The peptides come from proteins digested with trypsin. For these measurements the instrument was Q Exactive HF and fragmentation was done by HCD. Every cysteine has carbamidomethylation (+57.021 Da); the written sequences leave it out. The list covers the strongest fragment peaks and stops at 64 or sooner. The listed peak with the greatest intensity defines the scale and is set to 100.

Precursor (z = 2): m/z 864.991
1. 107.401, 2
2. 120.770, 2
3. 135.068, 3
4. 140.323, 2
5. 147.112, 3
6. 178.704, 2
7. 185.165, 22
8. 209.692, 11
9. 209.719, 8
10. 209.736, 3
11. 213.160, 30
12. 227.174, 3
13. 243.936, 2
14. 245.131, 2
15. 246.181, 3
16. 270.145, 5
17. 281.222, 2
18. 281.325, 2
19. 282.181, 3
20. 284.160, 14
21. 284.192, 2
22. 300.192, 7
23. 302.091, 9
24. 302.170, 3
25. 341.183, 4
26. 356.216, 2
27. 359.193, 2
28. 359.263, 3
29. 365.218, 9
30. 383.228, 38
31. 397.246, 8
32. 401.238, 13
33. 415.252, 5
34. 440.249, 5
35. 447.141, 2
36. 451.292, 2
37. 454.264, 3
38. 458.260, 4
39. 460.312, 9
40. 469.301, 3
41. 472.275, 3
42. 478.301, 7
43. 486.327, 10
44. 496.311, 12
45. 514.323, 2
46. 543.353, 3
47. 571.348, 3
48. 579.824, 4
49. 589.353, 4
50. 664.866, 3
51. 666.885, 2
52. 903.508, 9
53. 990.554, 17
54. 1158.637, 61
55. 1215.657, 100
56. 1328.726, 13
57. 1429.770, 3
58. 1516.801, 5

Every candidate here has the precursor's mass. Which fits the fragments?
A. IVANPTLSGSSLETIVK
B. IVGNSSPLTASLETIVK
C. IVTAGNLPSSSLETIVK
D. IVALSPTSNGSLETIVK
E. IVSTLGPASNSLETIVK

IVSTLGPASNSLETIVK, listed as E. Count of matched b and y ions: 8 for A, 7 for B, 7 for C, 8 for D and 19 for E.

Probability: 99%
Ion assignments:
147.112	y1
246.181	y2
359.263	y3
460.312	y4
589.353	y5
903.508	y8
990.554	y9
1158.637	y11
579.824	y11²⁺
1215.657	y12
1328.726	y13
664.866	y13²⁺
1429.770	y14
1516.801	y15
213.160	b2
300.192	b3
401.238	b4
514.323	b5
571.348	b6
282.181	b3-H2O
383.228	b4-H2O
496.311	b5-H2O
185.165	a2
486.327	a5
284.160	STL-H2O internal
302.170	STL internal
359.193	STLG internal